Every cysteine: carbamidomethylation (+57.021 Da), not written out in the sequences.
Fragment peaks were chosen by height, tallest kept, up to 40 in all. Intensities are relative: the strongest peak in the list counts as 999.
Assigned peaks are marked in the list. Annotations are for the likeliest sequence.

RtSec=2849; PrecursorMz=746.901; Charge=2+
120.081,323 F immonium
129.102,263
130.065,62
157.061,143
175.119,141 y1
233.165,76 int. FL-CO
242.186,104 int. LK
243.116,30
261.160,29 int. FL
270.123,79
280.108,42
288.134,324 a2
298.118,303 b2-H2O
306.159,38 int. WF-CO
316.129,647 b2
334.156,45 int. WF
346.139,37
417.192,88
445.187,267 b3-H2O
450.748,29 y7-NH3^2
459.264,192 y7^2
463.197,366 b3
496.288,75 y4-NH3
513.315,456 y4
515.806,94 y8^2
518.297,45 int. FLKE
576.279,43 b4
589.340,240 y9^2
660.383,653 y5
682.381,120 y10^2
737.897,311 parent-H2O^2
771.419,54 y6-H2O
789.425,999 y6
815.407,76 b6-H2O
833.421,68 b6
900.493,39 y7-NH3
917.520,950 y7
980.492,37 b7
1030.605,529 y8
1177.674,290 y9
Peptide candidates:
* EWFLKEFPQIR | 99%
Chemical formula: C73H105N17O17
Intensity explained: 91%
Backbone bonds with an ion: 8 of 10
Observed mass: 1491.787 Da

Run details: Acquired with HCD fragmentation. These are synthetic peptides, not a digest.